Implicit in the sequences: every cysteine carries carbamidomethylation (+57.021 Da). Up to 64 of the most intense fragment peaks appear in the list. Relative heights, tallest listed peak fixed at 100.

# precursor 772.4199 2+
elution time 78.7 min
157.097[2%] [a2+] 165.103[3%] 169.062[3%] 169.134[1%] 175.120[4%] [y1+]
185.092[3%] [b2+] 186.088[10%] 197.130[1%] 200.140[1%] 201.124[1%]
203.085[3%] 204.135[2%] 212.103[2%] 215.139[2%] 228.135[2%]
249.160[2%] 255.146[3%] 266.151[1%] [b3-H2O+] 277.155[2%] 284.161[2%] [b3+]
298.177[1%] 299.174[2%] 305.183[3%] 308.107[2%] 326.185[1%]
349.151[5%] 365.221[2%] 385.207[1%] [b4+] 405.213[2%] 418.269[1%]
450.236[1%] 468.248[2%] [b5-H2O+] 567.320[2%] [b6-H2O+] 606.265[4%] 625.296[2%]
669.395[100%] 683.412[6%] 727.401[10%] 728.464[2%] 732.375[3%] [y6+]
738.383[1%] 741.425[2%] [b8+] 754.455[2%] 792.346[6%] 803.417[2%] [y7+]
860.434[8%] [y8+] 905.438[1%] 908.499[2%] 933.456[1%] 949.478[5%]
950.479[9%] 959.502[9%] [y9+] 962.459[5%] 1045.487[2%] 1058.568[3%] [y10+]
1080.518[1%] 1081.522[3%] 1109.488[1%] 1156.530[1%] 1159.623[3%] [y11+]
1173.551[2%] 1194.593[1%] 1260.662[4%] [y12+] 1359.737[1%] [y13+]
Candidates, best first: {"SPVTTVVGAPMEVTR": "fairly high"}
Mods: none
Chemical formula: C66H114N18O22S
Measured neutral mass: 1542.825 Da

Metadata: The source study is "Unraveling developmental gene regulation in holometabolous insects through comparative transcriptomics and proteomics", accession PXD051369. Source species: Bombyx mori. The sample: material: whole animal; time: pupa, day 3 post-pupation; stage: pupa. Protein digestion was performed with trypsin. For these measurements the instrument was Orbitrap Exploris 480 and fragmentation was done by HCD.